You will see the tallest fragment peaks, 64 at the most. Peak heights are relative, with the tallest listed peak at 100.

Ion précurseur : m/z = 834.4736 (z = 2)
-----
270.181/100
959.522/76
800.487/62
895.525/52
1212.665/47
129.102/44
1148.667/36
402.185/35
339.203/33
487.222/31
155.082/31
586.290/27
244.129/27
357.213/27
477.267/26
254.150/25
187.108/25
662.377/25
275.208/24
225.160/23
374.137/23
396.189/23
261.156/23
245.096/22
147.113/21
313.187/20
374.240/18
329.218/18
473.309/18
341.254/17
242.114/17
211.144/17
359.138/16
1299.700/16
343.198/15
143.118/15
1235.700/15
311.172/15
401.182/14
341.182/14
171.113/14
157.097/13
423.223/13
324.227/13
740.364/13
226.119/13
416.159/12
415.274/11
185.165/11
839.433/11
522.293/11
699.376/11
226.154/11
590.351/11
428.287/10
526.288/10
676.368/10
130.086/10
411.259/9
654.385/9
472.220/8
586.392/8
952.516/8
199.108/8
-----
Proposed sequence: VGIVSPGVPM[Oxidation]EIVLNK
Est. probability: 99%
Monoisotopic mass: 1666.9328 Da; Error: -0.1 ppm; Intensity explained: 50%; Bonds covered: 10 of 15; Order not shown by the fragments: V1-G2, P6-V8, P9-E11
Marked peaks: y1 = 147.113, y2 = 261.156, y3 = 374.240, y4 = 473.309, y5 = 586.392, y8 = 959.522, y11 = 1212.665, y12 = 1299.700, b2 = 157.097, b3 = 270.181, y1-NH3 = 130.086, y2-NH3 = 244.129, y3-NH3 = 357.213, y8-CH4SO = 895.525, y11-CH4SO = 1148.667, y12-CH4SO = 1235.700, a2 = 129.102, SPG internal = 242.114, PGV internal = 254.150, VSPG internal = 341.182, PM[Oxidation]E internal = 374.137, PM[Oxidation]EI internal = 487.222, PM[Oxidation]EIV internal = 586.290, PM[Oxidation]EIVL internal = 699.376

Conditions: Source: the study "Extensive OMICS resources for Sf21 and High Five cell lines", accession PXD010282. Species listed for the study: Spodoptera frugiperda and Trichoplusia ni. Recorded for this sample: strain: Sf21; material: cells; extract: tryptic peptides, high pH reversed-phase prefractionated; method: MaxQuant Andromeda peak list, HCD FTMS. Cleavage enzyme: trypsin. Peaks come from MaxQuant's processed lists, in which most multiply charged fragments are given as 1+.